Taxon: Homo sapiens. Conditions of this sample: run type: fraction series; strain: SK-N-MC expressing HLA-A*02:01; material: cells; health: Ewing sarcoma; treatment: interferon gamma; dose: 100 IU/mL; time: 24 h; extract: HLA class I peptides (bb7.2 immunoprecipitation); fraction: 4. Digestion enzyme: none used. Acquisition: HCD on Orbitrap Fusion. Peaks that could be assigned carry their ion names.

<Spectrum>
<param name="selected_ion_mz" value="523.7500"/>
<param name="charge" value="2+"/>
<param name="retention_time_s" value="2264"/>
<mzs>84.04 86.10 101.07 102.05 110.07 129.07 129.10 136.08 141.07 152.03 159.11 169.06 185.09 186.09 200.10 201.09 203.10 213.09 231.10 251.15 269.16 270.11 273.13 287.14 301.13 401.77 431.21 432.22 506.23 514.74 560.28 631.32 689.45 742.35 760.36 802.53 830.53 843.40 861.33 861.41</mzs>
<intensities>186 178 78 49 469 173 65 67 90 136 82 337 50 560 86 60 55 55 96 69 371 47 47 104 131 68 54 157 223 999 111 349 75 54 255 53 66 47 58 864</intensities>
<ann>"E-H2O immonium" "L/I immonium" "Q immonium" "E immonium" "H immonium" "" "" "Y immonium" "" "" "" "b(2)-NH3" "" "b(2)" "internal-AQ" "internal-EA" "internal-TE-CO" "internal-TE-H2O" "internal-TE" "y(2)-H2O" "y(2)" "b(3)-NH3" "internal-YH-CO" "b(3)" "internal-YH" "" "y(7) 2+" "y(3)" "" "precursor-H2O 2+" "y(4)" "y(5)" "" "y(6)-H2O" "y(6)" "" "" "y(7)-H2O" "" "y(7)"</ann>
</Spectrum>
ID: GQTEAQYHL
How sure: confident
Mods: none
Formula: C45H67N13O16
Calculated mass: 1045.4829 Da
Precursor error: +2.5 ppm
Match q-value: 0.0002
Neutral mass: 1045.485 Da
Order taken from the database: G1-Q2, H8-L9